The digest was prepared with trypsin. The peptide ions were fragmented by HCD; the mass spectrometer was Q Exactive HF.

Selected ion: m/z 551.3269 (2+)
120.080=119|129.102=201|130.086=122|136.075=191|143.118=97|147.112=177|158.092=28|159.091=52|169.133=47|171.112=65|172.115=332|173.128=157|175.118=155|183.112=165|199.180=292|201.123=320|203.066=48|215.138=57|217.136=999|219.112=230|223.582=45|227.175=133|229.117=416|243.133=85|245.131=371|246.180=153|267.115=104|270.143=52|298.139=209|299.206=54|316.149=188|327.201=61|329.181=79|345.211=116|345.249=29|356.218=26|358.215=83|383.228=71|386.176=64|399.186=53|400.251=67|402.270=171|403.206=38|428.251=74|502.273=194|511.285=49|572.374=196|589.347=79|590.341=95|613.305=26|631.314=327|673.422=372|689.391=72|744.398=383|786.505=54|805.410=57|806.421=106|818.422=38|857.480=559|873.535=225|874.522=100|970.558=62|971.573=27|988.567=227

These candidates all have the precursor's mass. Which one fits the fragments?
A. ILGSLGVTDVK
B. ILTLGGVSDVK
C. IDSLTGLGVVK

Answer C: IDSLTGLGVVK. Matched fragment ions of the b and y series: 4 for A, 4 for B and 11 for C.

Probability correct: 0.99
What each peak is: y1-H2O = 129.102 | y1-NH3 = 130.086 | y1 = 147.112 | a2 = 201.123 | b2 = 229.117 | y2 = 246.180 | b3-H2O = 298.139 | b3 = 316.149 | internal GLGV = 327.201 | internal TGLG = 329.181 | y3 = 345.249 | y4 = 402.270 | y6 = 572.374 | y7 = 673.422 | y8 = 786.505 | y9 = 873.535 | y10-H2O = 970.558 | y10 = 988.567